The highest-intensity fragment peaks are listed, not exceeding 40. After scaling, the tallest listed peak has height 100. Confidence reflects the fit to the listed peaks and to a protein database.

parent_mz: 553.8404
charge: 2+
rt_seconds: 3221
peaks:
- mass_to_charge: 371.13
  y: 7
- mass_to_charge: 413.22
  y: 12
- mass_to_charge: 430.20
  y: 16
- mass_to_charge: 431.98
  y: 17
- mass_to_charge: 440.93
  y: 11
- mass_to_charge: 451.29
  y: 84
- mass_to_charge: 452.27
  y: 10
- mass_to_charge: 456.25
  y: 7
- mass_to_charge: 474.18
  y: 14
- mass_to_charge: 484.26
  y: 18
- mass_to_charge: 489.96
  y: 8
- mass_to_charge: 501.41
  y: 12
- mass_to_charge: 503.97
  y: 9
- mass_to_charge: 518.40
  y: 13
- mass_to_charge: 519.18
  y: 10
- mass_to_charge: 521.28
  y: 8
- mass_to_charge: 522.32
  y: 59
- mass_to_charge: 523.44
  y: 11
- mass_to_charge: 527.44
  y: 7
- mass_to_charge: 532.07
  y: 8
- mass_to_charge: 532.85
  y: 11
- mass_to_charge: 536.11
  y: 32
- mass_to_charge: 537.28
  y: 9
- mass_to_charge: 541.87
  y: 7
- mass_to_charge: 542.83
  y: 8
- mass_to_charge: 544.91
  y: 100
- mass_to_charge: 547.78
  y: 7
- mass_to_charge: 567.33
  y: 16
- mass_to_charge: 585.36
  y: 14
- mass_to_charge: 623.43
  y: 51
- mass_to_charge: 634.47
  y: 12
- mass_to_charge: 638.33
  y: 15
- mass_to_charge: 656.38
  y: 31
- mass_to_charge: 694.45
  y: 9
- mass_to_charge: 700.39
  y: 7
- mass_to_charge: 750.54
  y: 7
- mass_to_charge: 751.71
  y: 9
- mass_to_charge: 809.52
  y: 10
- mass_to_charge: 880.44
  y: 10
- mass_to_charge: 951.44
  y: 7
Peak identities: 451.29: y1 +K(tmtpro) | 522.32: y2 +A | 623.43: y3 +T | 694.45: y4 +A | 809.52: y5 +D | 880.44: y6 +A | 440.93: y6++ | 413.22: b4 | 484.26: b5 +A | 585.36: b6 +T | 656.38: b7 +A | 567.33: b6-H2O | 638.33: b7-H2O | 456.25: a5 | 544.91: precursor-H2O++ | 452.27: y1 13C | 523.44: y2 13C
Best match: ILADATAK(tmtpro) (0.99)
Mods: a TMTpro tag on K8
Molecular formula: C43[13C]7H88N10[15N]2O15
Theoretical neutral mass: 1105.6668 Da
Error: -0.5 ppm
Bonds covered: 6 of 7
Species: Homo sapiens
Order taken from the database: none

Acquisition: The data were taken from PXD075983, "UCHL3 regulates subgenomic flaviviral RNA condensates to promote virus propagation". Sample from Homo sapiens. Proteins were digested with trypsin. The spectra come from Q Exactive HF, and fragmentation was by CID. Expect fragment mass errors of up to 0.5 m/z.